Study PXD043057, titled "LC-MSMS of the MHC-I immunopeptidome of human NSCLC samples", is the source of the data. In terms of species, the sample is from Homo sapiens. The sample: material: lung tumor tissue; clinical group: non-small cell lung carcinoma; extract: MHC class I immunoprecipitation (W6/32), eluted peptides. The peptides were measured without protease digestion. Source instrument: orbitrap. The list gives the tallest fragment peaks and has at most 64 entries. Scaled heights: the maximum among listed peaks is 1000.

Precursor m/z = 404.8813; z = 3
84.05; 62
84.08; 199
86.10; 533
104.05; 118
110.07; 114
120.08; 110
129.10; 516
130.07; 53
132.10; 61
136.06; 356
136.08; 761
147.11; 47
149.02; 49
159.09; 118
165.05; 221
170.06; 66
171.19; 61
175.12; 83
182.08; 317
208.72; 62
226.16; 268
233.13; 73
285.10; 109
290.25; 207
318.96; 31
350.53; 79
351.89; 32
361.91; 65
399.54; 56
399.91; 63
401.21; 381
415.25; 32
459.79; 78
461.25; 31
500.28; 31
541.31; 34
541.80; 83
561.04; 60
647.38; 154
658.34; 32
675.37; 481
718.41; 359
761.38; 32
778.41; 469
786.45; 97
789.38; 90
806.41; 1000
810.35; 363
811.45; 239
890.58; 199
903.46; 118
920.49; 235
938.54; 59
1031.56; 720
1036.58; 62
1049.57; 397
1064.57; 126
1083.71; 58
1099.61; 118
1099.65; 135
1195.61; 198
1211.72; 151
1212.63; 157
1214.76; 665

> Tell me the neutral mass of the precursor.
1211.622 Da, calculated as (m/z − 1.00728) × 3.

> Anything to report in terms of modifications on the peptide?
Nope.

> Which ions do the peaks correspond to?
806.41 -> b6, 136.08 -> immonium Y, 1031.56 -> b8, 675.37 -> b5, 778.41 -> a6, 182.08 -> y1, 84.08 -> immonium K-NH3, 1212.63 -> p, 647.38 -> a5, 903.46 -> b7, 104.05 -> immonium M, 789.38 -> b6-NH3, 84.05 -> immonium Q-NH3, 658.34 -> b5-NH3

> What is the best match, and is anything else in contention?
1. RRAQYMPKY, 98%

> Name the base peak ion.
The ion observed at m/z 806.41 is b6. It represents the first 6 residues (RRAQYM), charge 1+.

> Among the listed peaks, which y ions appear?
y1.

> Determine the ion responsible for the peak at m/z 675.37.
The signal at m/z 675.37 is annotated b5: the first 5 residues (RRAQY), charge 1+.